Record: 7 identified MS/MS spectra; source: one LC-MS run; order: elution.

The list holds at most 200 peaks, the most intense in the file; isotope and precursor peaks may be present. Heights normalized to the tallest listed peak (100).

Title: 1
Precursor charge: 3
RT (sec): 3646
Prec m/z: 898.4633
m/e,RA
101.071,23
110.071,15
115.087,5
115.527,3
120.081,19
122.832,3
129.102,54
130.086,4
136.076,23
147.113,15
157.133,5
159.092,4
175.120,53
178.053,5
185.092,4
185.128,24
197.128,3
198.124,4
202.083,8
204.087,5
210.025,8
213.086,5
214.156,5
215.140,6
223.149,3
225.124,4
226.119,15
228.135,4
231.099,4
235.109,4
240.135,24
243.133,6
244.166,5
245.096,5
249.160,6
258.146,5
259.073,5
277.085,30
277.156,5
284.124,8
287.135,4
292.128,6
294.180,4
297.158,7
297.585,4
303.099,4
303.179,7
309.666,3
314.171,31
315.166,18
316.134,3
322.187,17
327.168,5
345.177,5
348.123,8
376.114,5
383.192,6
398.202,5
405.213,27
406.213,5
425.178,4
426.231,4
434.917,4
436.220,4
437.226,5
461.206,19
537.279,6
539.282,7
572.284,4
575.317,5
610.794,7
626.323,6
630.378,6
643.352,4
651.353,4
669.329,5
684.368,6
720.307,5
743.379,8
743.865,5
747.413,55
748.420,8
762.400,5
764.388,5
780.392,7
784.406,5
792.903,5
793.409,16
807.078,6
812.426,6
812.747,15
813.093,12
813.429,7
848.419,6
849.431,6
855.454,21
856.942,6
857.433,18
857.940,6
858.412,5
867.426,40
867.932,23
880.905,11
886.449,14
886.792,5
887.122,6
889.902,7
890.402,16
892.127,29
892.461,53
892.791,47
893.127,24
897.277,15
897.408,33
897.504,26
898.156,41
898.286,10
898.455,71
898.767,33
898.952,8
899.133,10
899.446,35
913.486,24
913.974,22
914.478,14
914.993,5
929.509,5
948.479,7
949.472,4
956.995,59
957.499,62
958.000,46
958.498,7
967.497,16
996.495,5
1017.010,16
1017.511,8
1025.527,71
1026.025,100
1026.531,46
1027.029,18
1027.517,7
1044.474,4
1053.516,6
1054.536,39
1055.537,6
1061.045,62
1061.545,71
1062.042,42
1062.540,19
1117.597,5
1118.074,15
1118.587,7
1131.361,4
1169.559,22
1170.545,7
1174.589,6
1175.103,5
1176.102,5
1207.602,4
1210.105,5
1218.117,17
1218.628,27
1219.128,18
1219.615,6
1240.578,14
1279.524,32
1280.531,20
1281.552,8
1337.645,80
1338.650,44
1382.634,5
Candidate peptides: {"EKSNLAHSLQVAQQQAEELRQER picked at isotope +1": "good"}
Intensity explained: 45%; Stretches of unproven order: E1-K2, A12-E18, L19-E22
Fragment assignments: y1 175.120, y12 2+ 743.379, y13 2+ 792.903, y14 2+ 856.942, y15 2+ 913.486, y16 2+ 956.995, y17 2+ 1025.527, y18 2+ 1061.045, y19 2+ 1117.597, y20 2+ 1174.589, y21 2+ 1218.117, b2 258.146, b3 345.177, b6 643.352, b7 780.392, b8 867.426, b18 2+ 996.495, y2-NH3 287.135, y5-NH3 684.368, y6-H2O 812.426, y13-NH3 2+ 784.406, y14-NH3 2+ 848.419, y16-NH3 2+ 948.479, y17-NH3 2+ 1017.010, b2-H2O 240.135, b3-H2O 327.168, b6-NH3 626.323, b7-H2O 762.400, b8-H2O 849.431, parent-H2O 3+ 892.127, parent-NH3 3+ 892.461, internal SNL-H2O 297.158, internal SNL 315.166, internal LAH 322.187, Q immonium 101.071, H immonium 110.071, y13 2+ isotope 793.409, y6-H2O isotope 813.429, parent-NH3 3+ isotope 892.791, parent-NH3 3+ 2nd isotope 893.127, y16 2+ isotope 957.499, y16 2+ 2nd isotope 958.000, y16 2+ 3rd isotope 958.498, y17-NH3 2+ isotope 1017.511, y17 2+ isotope 1026.025, y17 2+ 2nd isotope 1026.531, y17 2+ 3rd isotope 1027.029, y18 2+ isotope 1061.545, y18 2+ 2nd isotope 1062.042, y18 2+ 3rd isotope 1062.540, y21 2+ isotope 1218.628, y21 2+ 2nd isotope 1219.128

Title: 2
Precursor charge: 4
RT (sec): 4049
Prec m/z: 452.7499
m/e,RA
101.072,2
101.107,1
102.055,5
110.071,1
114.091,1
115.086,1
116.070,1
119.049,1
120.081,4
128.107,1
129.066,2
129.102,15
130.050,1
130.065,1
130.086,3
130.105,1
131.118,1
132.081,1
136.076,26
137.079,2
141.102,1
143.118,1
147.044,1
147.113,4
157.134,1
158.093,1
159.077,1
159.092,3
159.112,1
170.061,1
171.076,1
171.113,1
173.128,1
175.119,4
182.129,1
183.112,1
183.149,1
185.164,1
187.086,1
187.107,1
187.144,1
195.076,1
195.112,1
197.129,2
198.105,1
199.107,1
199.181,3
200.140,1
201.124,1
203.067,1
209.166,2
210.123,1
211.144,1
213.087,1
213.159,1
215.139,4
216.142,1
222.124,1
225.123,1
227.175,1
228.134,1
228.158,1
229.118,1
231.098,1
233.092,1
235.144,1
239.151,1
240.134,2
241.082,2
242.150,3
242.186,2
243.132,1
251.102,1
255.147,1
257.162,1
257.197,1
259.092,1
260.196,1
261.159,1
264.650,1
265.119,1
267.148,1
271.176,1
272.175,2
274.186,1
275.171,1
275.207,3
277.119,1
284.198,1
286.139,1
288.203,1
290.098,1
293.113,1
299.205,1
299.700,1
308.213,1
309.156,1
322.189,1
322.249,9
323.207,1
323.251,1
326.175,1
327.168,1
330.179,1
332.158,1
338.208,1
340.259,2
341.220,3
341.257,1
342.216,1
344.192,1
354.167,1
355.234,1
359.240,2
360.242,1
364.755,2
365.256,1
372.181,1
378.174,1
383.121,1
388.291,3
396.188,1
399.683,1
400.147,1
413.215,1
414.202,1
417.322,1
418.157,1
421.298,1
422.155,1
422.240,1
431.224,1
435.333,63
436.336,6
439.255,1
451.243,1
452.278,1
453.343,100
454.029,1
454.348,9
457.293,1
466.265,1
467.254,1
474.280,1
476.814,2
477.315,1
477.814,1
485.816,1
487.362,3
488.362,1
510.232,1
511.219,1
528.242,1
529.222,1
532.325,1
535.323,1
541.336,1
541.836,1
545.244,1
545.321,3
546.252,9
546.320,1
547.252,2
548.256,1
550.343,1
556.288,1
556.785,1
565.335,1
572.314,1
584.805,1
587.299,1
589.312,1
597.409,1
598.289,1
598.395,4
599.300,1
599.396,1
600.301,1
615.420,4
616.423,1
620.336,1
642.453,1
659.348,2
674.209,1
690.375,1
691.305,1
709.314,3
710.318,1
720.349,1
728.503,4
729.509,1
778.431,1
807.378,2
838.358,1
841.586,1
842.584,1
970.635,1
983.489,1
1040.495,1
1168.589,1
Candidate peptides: {"KQSSDYEELIQVLKK": "firm"}
Intensity explained: 31%; Stretches of unproven order: K1-Q2
Fragment assignments: y1 147.113, y2 275.207, y3 388.291, y4 487.362, y5 615.420, y5 2+ 308.213, y6 728.503, y6 2+ 364.755, y7 841.586, y7 2+ 421.298, y8 970.635, y8 2+ 485.816, y9 2+ 550.343, b2 257.162, b3 344.192, b4 431.224, b5 546.252, b6 709.314, b7 838.358, y1-H2O 129.102, y1-NH3 130.086, y2-H2O 257.197, y5-NH3 598.395, y5-NH3 2+ 299.700, y8-H2O 2+ 476.814, y9-H2O 2+ 541.336, b2-H2O 239.151, b2-NH3 240.134, b2-H2O 2+ 120.081, b3-NH3 327.168, b4-H2O 413.215, b4-NH3 414.202, b5-H2O 528.242, b5-NH3 529.222, b5-NH3 2+ 265.119, b6-H2O 691.305, a1 101.107, internal SSD 290.098, internal IQV 341.220, internal VLK 341.257, internal LIQ 355.234, internal QSSD 418.157, internal YEE 422.155, Q immonium 101.072, E immonium 102.055, Y immonium 136.076, Y immonium isotope 137.079, y6 2+ isotope 365.256, y8-H2O 2+ isotope 477.315, y8-H2O 2+ 2nd isotope 477.814, y4 isotope 488.362, y9-H2O 2+ isotope 541.836, b5 isotope 547.252, b5 2nd isotope 548.256, y5-NH3 isotope 599.396, y5 isotope 616.423, b6 isotope 710.318, y6 isotope 729.509, y7 isotope 842.584

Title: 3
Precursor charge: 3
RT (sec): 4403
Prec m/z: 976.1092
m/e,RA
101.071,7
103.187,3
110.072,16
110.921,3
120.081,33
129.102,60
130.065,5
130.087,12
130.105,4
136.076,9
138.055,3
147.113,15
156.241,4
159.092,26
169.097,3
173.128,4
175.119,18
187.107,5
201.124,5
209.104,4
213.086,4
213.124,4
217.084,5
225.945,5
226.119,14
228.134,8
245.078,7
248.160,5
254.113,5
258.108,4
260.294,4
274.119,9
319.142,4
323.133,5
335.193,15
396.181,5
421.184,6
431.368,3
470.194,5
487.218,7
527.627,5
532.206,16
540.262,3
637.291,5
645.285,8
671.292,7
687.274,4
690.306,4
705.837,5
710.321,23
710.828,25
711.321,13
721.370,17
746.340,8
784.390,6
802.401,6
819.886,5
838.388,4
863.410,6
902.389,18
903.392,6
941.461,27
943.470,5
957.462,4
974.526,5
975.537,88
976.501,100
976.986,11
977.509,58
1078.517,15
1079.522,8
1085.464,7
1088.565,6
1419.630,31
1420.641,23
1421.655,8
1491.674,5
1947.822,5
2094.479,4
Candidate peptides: {"NDKESEAQISWFAPEDHGYGTEVSTK picked at isotope +1": "good"}
Intensity explained: 48%; Stretches of unproven order: N1-E4, S5-Q8, I9-A13, P14-D16, G18-Y19, G20-V23
Fragment assignments: y1 147.113, y2 248.160, y3 335.193, y7 721.370, y9 941.461, y10 1078.517, y13 1419.630, y13 2+ 710.321, b4 487.218, b8 902.389, y1-H2O 129.102, y1-NH3 130.087, y3-H2O 2+ 159.092, b4-NH3 470.194, b10-NH3 1085.464, internal AP 169.097, internal IS-CO 173.128, internal VS 187.107, internal IS 201.124, internal ES 217.084, internal ED 245.078, internal SW 274.119, internal SWF 421.184, Q immonium 101.071, H immonium 110.072, F immonium 120.081, Y immonium 136.076, y1-H2O isotope 130.105, y13 2+ isotope 710.828, b8 isotope 903.392, y10 isotope 1079.522, y13 isotope 1420.641, y13 2nd isotope 1421.655

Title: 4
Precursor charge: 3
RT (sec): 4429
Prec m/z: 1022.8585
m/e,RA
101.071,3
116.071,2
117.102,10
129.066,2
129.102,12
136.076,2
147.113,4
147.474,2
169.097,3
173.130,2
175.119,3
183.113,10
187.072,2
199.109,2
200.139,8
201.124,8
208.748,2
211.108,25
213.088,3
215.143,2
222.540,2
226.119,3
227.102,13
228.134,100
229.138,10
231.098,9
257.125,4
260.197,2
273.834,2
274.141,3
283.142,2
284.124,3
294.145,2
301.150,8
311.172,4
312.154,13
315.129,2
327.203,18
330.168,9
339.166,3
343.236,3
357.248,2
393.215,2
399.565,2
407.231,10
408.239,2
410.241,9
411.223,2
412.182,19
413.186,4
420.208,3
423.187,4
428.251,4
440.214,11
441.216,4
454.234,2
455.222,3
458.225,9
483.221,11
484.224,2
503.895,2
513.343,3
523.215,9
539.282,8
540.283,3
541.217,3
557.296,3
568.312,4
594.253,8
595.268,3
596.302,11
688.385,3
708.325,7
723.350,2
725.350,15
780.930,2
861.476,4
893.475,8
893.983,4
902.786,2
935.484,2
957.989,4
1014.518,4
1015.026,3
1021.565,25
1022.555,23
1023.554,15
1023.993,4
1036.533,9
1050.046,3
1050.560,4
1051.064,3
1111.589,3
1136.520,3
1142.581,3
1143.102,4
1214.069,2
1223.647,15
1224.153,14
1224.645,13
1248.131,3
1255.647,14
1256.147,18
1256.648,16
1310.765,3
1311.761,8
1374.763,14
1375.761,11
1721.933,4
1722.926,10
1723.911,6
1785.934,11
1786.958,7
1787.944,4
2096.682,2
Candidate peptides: {"VQVTEPEGQAIEPEGQPIKTETQGIM[Oxidation]LK": "firm"}
Intensity explained: 66%; Stretches of unproven order: V1-Q2, P6-E7, G8-Q9, P13-Q16, P17-K19, E21-I25
Fragment assignments: y1 147.113, y2 260.197, y3 407.231, y8 935.484, y9 1036.533, y12 1374.763, y16 1785.934, y16 2+ 893.475, y17 2+ 957.989, y18 2+ 1014.518, y19 2+ 1050.046, y21 2+ 1142.581, y23 2+ 1255.647, b2 228.134, b3 327.203, b4 428.251, b5 557.296, y1-H2O 129.102, y3-CH4SO 343.236, y5-CH4SO 513.343, y12-CH4SO 1310.765, y16-CH4SO 1721.933, y16-CH4SO 2+ 861.476, y23-CH4SO 2+ 1223.647, b2-NH3 211.108, b4-H2O 410.241, b4-NH3 411.223, b5-H2O 539.282, a2 200.139, internal VT-CO 173.130, internal VT-H2O 183.113, internal EG 187.072, internal EP-CO 199.109, internal VT 201.124, internal TE-H2O 213.088, internal QP 226.119, internal EP 227.102, internal TE 231.098, internal GQA 257.125, internal GQP 283.142, internal PEG 284.124, internal VTE-H2O 312.154, internal EGQ 315.129, internal VTE 330.168, internal PEGQ 412.182, internal QVTE 458.225, internal PEGQA 483.221, internal PEGQAI 596.302, Q immonium 101.071, b2 isotope 229.138, internal PEGQ isotope 413.186, internal PEGQA isotope 484.224, b5-H2O isotope 540.283, y16 2+ isotope 893.983, y18 2+ isotope 1015.026, y23-CH4SO 2+ isotope 1224.153, y23-CH4SO 2+ 2nd isotope 1224.645, y23 2+ isotope 1256.147, y23 2+ 2nd isotope 1256.648, y12 isotope 1375.761

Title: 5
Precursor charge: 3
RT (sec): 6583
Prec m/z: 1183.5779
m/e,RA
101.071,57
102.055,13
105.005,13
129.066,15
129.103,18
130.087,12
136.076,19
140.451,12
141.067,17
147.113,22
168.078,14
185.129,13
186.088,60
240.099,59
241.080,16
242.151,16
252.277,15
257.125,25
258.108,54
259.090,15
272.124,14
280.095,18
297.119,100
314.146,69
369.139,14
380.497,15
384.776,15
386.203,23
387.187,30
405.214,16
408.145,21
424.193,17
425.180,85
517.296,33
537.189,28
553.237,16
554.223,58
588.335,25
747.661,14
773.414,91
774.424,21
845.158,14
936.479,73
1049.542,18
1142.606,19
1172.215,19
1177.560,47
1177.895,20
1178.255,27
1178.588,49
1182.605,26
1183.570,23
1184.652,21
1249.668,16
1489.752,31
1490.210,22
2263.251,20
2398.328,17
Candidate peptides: {"QGQQESTEEAASLRQELTQQQELYGQALQEK": "good"}
Intensity explained: 71%; Stretches of unproven order: Q1-G2, Q4-E5, S6-L23, G25-Q26, L28-E30
Fragment assignments: y1 147.113, y4 517.296, y5 588.335, y7 773.414, y8 936.479, y26 2+ 1489.752, b2 186.088, b3 314.146, y1-H2O 129.103, y1-NH3 130.087, y3-H2O 386.203, y3-NH3 387.187, b2-H2O 168.078, b3-NH3 297.119, b4-H2O 424.193, b4-NH3 425.180, b5-H2O 553.237, b5-NH3 554.223, a1 101.071, parent-H2O 3+ 1177.560, parent 3+ 1183.570, internal AL 185.129, internal QE-H2O 240.099, internal EE-H2O 241.080, internal LQ 242.151, internal QQ 257.125, internal QE 258.108, internal EE 259.090, internal EAA 272.124, E immonium 102.055, Y immonium 136.076, y7 isotope 774.424, parent-H2O 3+ isotope 1177.895

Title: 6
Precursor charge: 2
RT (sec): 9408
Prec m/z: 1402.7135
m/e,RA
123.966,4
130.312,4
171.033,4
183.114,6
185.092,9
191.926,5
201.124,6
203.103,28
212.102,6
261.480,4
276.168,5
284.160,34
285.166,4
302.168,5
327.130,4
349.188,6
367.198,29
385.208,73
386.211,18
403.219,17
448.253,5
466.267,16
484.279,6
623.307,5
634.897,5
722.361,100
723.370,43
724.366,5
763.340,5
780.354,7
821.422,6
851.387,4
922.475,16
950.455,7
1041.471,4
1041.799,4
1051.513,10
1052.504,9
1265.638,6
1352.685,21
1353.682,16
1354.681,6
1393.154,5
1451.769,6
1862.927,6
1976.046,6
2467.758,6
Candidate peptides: {"TTVTVPNDGGPIEAVSTIETVPYWTR picked at isotope +1": "good"}
Intensity explained: 75%; Stretches of unproven order: V5-D8, G9-A14, V15-S16, T17-I18, P22-W24, T25-R26
Fragment assignments: y2 276.168, y5 722.361, y6 821.422, y7 922.475, y8 1051.513, y10 1265.638, y12 1451.769, y18 1976.046, b2 203.103, b3 302.168, b4 403.219, b14 1352.685, b2-H2O 185.092, b3-H2O 284.160, b4-H2O 385.208, b5-H2O 484.279, internal TV-H2O 183.114, internal TV 201.124, internal PN 212.102, internal PND 327.130, b3-H2O isotope 285.166, b4-H2O isotope 386.211, y5 isotope 723.370, b14 isotope 1353.682, b14 2nd isotope 1354.681

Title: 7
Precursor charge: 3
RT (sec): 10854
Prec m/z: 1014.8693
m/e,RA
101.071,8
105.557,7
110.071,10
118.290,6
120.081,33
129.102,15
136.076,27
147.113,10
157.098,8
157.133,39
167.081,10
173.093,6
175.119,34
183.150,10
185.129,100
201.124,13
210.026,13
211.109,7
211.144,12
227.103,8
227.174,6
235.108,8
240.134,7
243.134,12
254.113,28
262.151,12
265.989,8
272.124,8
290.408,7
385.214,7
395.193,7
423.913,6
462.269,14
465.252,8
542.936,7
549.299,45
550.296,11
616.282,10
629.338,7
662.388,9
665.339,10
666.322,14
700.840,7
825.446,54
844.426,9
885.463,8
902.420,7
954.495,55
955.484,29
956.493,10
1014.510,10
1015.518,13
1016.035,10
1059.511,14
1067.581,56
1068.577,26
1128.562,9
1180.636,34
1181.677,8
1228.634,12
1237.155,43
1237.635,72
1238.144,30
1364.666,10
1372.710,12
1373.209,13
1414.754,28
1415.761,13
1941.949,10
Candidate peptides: {"ALLPSSPPAEHTQAQVSFLLEYLSSLSR picked at isotope +1": "good"}
Intensity explained: 64%; Stretches of unproven order: A1-L2, P4-S6, P7-Q13, A14-V16, S17-F18, S25-L26
Fragment assignments: y1 175.119, y2 262.151, y4 462.269, y5 549.299, y6 662.388, y7 825.446, y8 954.495, y9 1067.581, y10 1180.636, y12 1414.754, y22 2+ 1237.155, y25 2+ 1372.710, b2 185.129, b13 2+ 665.339, y22-NH3 2+ 1228.634, a2 157.133, internal LP-CO 183.150, internal LS 201.124, internal LP 211.144, internal LL 227.174, internal SF 235.108, internal LE 243.134, internal PSS-H2O 254.113, internal PSS 272.124, internal PPAE 395.193, Q immonium 101.071, H immonium 110.071, F immonium 120.081, Y immonium 136.076, y9 isotope 1068.577, y25 2+ isotope 1373.209, y12 isotope 1415.761

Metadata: The specimen is from Homo sapiens. Experimental condition: material: purified centrosomes; extract: centrosome fraction; method: nanoLC-MS/MS, Q Exactive. Protease used: trypsin. Fragmentation used: HCD.